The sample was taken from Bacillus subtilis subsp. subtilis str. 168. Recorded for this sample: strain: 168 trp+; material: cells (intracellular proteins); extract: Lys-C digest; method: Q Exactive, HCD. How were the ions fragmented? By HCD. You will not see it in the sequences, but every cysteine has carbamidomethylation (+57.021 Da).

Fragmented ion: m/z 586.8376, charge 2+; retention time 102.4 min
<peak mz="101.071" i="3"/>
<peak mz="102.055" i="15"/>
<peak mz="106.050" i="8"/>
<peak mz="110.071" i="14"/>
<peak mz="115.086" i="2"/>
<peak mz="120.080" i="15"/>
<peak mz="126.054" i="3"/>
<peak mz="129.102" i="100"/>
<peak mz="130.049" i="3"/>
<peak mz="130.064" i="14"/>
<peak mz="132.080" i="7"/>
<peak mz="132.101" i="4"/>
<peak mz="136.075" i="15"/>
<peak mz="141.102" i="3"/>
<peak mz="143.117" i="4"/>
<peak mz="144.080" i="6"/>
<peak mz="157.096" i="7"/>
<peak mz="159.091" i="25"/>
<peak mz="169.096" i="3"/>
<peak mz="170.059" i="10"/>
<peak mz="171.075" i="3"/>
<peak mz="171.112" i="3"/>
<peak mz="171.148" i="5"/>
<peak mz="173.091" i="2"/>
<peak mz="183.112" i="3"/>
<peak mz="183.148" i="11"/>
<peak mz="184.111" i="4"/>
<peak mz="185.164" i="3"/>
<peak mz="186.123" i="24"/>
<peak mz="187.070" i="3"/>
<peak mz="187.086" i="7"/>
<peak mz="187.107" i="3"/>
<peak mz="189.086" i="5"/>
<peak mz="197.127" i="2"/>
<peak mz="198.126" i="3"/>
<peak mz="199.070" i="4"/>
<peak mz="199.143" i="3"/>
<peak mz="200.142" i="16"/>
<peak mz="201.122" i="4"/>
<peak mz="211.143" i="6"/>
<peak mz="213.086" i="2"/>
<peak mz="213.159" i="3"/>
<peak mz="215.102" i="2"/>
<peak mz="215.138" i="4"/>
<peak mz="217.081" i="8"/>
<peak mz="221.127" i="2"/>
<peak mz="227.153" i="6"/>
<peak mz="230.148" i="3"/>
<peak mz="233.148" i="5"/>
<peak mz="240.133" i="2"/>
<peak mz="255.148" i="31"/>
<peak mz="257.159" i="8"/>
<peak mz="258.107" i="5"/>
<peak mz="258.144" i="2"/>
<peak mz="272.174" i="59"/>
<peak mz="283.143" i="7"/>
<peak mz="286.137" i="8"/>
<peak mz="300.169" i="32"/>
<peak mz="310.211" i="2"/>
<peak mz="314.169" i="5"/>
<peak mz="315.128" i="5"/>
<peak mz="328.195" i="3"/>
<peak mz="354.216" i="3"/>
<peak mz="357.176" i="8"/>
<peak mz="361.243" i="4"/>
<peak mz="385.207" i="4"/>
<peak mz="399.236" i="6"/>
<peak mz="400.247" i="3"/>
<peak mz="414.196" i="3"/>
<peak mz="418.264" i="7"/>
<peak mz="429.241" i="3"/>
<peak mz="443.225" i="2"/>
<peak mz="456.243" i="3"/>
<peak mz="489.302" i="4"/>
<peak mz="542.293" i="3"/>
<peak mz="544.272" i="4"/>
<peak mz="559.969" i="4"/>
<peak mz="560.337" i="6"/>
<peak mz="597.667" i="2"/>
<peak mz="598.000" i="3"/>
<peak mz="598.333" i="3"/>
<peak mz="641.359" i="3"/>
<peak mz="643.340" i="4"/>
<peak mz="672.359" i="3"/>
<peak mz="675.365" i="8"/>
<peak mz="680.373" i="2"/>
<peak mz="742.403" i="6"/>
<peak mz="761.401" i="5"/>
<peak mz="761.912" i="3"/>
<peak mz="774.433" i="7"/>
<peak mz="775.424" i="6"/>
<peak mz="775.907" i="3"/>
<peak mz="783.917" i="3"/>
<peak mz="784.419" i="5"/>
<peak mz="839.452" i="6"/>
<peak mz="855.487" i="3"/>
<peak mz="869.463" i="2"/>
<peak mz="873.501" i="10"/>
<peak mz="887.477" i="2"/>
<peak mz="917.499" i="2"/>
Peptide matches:
1) WLVVDAAGKTL	0.99
Modifications: none | Chemical formula: C55H89N13O15 | Calculated monoisotopic mass: 1171.6601 Da | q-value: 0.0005 | Taxon: Bacillus subtilis | Observed mass: 1171.661 Da | Peptide ends: one end was not made by the enzyme | Stretches of unproven order: W1-L2
Interpreted peaks: 132.101: y1, 159.091: imm W, 215.138: y2-H2O, 233.148: y2, 257.159: AGK internal, 258.107: DAA internal, 272.174: a2, 286.137: VDA internal, 300.169: b2, 314.169: VVD internal, 315.128: DAAG internal, 328.195: AAGK internal, 357.176: VDAA internal, 361.243: y3, 385.207: VVDA internal, 399.236: b3, 418.264: y4, 489.302: y5, 560.337: y6, 675.365: y7, 774.433: y8, 855.487: y9-H2O, 873.501: y9